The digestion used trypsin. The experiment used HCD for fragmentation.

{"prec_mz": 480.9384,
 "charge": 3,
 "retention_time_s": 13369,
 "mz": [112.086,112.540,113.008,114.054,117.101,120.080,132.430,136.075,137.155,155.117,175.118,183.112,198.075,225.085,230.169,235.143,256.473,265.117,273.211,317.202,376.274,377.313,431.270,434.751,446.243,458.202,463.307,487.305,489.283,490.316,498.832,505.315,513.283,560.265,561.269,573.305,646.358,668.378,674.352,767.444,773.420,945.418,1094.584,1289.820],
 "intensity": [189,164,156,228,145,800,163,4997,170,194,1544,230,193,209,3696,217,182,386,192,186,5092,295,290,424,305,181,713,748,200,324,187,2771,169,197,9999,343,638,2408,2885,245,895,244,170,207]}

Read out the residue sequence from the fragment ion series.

The precursor's neutral mass is 1439.793 Da, given m/z 480.9384 and charge 3+.

y series, C-terminal residue first, counted from water plus a proton (19.018):
y1 376.274: +357.256 = K(+229.16)
y2 505.315: +129.041 = E
y3 668.378: +163.063 = Y
y4 767.444: +99.066 = V
The last y ion falls 673.36 short of MH+, which corresponds to a gap, not read here

b-ion series, N-terminus onward, starting at 1.007 (a proton):
b1 317.202: +316.195 = S with the terminal +229.16
b2 446.243: +129.041 = E
b3 561.269: +115.026 = D
b4 674.352: +113.083 = L/I
b5 773.420: +99.068 = V
Delta mass, final b ion to full peptide (MH+ minus water): 649.37 = a gap, not read here

The matched peptide is [TMT6plex]-SEDIVYEK[TMT6plex], calculated mass 1439.791 Da. The steps do not tell L from I, so the letters chosen there are not shown by the ladders.

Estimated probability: 99%
Matched peaks: 376.274 = y1, 505.315 = y2, 668.378 = y3, 767.444 = y4, 317.202 = b1, 446.243 = b2, 561.269 = b3, 674.352 = b4, 773.420 = b5, 487.305 = y2-18, 646.358 = a4, 136.075 = imm(Y), 230.169 = intact tag